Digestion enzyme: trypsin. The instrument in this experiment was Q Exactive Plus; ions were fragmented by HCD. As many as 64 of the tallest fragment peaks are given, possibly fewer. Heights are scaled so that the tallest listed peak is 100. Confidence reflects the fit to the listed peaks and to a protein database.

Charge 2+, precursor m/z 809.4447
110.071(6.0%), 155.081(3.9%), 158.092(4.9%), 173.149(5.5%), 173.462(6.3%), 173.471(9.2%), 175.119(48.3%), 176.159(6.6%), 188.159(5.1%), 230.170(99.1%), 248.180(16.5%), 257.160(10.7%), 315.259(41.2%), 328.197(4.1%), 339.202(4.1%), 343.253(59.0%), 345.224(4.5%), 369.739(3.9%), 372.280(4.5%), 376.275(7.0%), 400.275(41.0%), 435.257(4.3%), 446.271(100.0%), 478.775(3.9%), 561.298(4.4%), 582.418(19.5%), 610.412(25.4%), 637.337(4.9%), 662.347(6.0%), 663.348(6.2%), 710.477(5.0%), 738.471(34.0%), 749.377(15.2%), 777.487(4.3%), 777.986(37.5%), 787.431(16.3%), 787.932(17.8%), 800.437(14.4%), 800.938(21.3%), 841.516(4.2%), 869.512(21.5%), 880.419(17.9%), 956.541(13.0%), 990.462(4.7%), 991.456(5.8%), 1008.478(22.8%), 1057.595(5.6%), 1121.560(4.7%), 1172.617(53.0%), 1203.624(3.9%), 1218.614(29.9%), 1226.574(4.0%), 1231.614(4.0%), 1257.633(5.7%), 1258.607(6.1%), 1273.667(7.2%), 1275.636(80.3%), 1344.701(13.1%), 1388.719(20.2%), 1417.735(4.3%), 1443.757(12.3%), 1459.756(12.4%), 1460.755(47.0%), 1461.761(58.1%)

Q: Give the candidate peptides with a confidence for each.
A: [TMT6plex]-LGPIQMSTDTAVR
Estimated confidence: 0.99

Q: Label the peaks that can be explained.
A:
ion	m/z
y4+	446.27
intact tag	230.17
y12+	1275.64
b1+	343.25
b9+	1172.62
y1+	175.12
a1+	315.26
b2+	400.28
b5+	738.47
y11+	1218.61
b4+	610.41
y9+	1008.48
b6+	869.51
p-NH3++	800.94
a4+	582.42
y8+	880.42
y7+	749.38
p-H2O++	800.44
b11+	1344.70
b7+	956.54
b12+	1443.76
y2-NH3+	257.16
b10+	1273.67
y12-NH3+	1258.61
y6+	662.35
y9-NH3+	991.46
y12-H2O+	1257.63
b8+	1057.60
a5+	710.48
y1-NH3+	158.09
y10+	1121.56
y9-H2O+	990.46
a2+	372.28
y3+	345.22
y5+	561.30
a6+	841.52
y3-NH3+	328.20
int. PIQ	339.20
int. GP	155.08

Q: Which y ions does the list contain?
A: y1, y3, y4, y5, y6, y7, y8, y9, y10, y11 and y12.

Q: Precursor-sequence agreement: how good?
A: Expected m/z 809.4452; deviation -0.6 ppm.